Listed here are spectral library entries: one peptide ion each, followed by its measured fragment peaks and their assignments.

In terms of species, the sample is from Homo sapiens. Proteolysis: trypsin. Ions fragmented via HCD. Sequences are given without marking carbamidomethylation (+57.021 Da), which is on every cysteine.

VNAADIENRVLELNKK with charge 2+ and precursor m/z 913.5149
1) [129.103,5777] y1-H2O
2) [130.087,1160] y1-NH3
3) [133.086,896]
4) [136.076,1466]
5) [147.113,2202] y1
6) [186.088,995] int. NA
7) [197.092,706] b2-NH3
8) [209.092,932]
9) [214.119,4584] b2
10) [226.119,2554]
11) [231.098,1597]
12) [233.129,757]
13) [243.148,2335] int. NK
14) [257.198,857] y2-H2O
15) [275.208,3747] y2
16) [285.156,3942] b3
17) [339.203,777]
18) [372.152,958] int. NAAD
19) [372.224,1006] y3-NH3
20) [389.252,3567] y3
21) [471.221,2056] b5
22) [502.336,4077] y4
23) [543.297,5882]
24) [631.380,2104] y5
25) [663.342,804]
26) [676.331,787]
27) [678.405,3920] y11^2
28) [744.465,1093] y6
29) [771.443,717] y13^2
30) [798.436,733] y14-NH3^2
31) [806.956,1249] y14^2
32) [816.407,1060]
33) [831.956,726]
34) [832.439,831]
35) [840.460,753] b15^2
36) [841.457,827]
37) [849.467,3233]
38) [849.966,3674]
39) [855.474,947]
40) [863.982,982] y15^2
41) [864.505,818]
42) [869.468,812]
43) [895.997,2146]
44) [904.511,3138] parent-H2O^2
45) [905.002,9999] parent-NH3^2
46) [983.492,1163] b9
47) [1002.450,755]
48) [1013.534,752]
49) [1082.566,1933] b10
50) [1096.619,1386]
51) [1113.680,1602] y9
52) [1151.651,834]
53) [1195.648,3230] b11
54) [1225.663,920]
55) [1242.716,1492] y10
56) [1324.694,7134] b12
57) [1355.787,869]
58) [1356.814,818]
59) [1437.773,3702] b13
60) [1438.777,3887] b13 13C
61) [1470.841,1226] y12
62) [1551.819,3520] b14
63) [1552.818,4065] b14 13C
64) [1679.923,1293] b15
Reliability: 99%

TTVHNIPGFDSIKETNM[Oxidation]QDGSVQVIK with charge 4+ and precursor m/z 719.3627
1) [110.072,2074] immonium H
2) [112.323,610]
3) [112.330,359]
4) [120.081,3257] immonium F
5) [129.102,3164] y1-H2O
6) [130.087,2101] y1-NH3
7) [147.113,2868] y1
8) [153.783,327]
9) [155.081,1957] int. PG
10) [159.643,325]
11) [172.108,450]
12) [175.743,388]
13) [181.416,446]
14) [185.093,755] b2-H2O
15) [228.134,995] int. NI
16) [252.109,1836] int. HN
17) [260.196,2546] y2
18) [302.151,566] int. PGF
19) [319.684,611]
20) [351.175,796] int. VHN
21) [359.266,1056] y3
22) [365.194,1081] int. HNI
23) [417.176,5092] int. PGFD
24) [439.231,1096] b4
25) [469.318,742]
26) [487.327,995] y4
27) [492.287,583]
28) [536.253,784] b5-NH3
29) [553.274,4831] b5
30) [558.086,650]
31) [586.387,991] y5
32) [613.644,829]
33) [638.357,1107]
34) [648.345,2925] b6-H2O
35) [666.356,9999] b6
36) [673.427,702] y6
37) [697.311,672]
38) [725.333,637]
39) [730.443,8124] y7
40) [748.342,677]
41) [820.424,1777] b8
42) [827.445,690]
43) [845.473,4213] y8
44) [856.410,596]
45) [871.440,703]
46) [878.938,794]
47) [955.474,724]
48) [956.503,1152] y9-NH3
49) [967.505,795] b9
50) [2184.872,759]
Reliability: 99%

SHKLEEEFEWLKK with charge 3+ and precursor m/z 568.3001
1) [110.071,915] immonium H
2) [120.081,7858] immonium F
3) [129.102,9999] y1-H2O
4) [130.065,794]
5) [130.086,2806] y1-NH3
6) [147.113,4345] y1
7) [159.092,3432] immonium W
8) [197.103,1458] a2
9) [208.072,1975]
10) [217.097,857]
11) [225.098,9941] b2
12) [241.081,925]
13) [242.186,1895] int. KL
14) [249.123,1068] int. EF-CO
15) [257.197,1086] y2-H2O
16) [262.118,1076]
17) [272.173,1500]
18) [275.162,890]
19) [275.207,4287] y2
20) [277.118,1228] int. EF
21) [343.205,1051] y5-H2O^2
22) [353.191,1258] b3
23) [362.684,933] b6^2
24) [388.291,2180] y3
25) [413.209,1032]
26) [418.202,982] b7-H2O^2
27) [425.744,2418] y6^2
28) [427.206,2303] b7^2
29) [463.196,1007] int. FEW
30) [464.225,1074]
31) [466.278,1283] b4
32) [478.232,901]
33) [481.261,1373] y7-H2O^2
34) [486.743,1502]
35) [500.740,1454] b8^2
36) [539.288,2785] y12^3
37) [550.619,1126]
38) [554.786,794] y8^2
39) [556.622,1046]
40) [562.295,3369] parent-H2O^3
41) [565.260,1333] b9^2
42) [574.371,5896] y4
43) [577.309,1349] b5-H2O
44) [581.378,2167]
45) [595.320,1644] b5
46) [610.301,1159] y9-H2O^2
47) [629.313,926]
48) [655.811,935]
49) [658.302,1519] b10^2
50) [675.850,1666] y10^2
51) [685.405,941] y5-H2O
52) [703.413,4684] y5
53) [706.348,1220] b6-H2O
54) [720.334,968]
55) [724.365,1512] b6
56) [731.387,895] y11-NH3^2
57) [739.897,6848] y11^2
58) [777.353,1127]
59) [850.482,4907] y6
60) [853.402,2498] b7
61) [979.521,1314] y7
62) [1108.561,1014] y8
63) [1129.513,1623] b9
64) [1315.600,888] b10
Reliability: 99%

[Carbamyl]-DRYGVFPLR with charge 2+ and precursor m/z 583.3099
1) [120.080,1840] immonium F
2) [129.102,1686]
3) [130.086,311]
4) [136.075,1751] immonium Y
5) [155.081,362]
6) [158.092,761] y1-NH3
7) [159.040,417] b1
8) [159.092,455]
9) [166.061,428]
10) [169.133,305]
11) [175.119,7504] y1
12) [183.149,858] int. PL-CO
13) [211.144,667] int. PL
14) [228.170,412]
15) [237.098,423]
16) [255.108,1719]
17) [271.176,512] y2-NH3
18) [287.146,331] a2
19) [288.203,346] y2
20) [298.114,744] b2-NH3
21) [315.141,1384] b2
22) [325.223,347]
23) [368.228,2896] y3-NH3
24) [385.255,2158] y3
25) [444.152,367]
26) [461.177,648] b3-NH3
27) [475.193,314]
28) [495.780,1506] y8-NH3^2
29) [501.172,347]
30) [504.292,8230] y8^2
31) [515.295,620] y4-NH3
32) [518.199,1157] b4-NH3
33) [532.322,2762] y4
34) [535.224,491] b4
35) [545.341,319]
36) [553.290,483]
37) [561.805,9999]
38) [574.303,523] parent-H2O^2
39) [574.794,4594] parent-NH3^2
40) [592.629,490]
41) [606.299,774] a5
42) [617.266,345] b5-NH3
43) [623.324,662]
44) [631.390,890] y5
45) [634.293,2714] b5
46) [688.413,4518] y6
47) [710.359,369]
48) [736.338,361]
49) [738.355,862]
50) [753.362,1352] a6
51) [761.897,442]
52) [764.335,437] b6-NH3
53) [781.362,4046] b6
54) [805.467,423]
55) [819.411,351]
56) [851.475,4670] y7
57) [878.412,398] b7
58) [900.535,339]
59) [920.497,834]
60) [946.470,476]
61) [948.489,479]
62) [963.504,2394] a8
63) [990.549,344] y8-NH3
64) [991.498,1557] b8
Reliability: 99%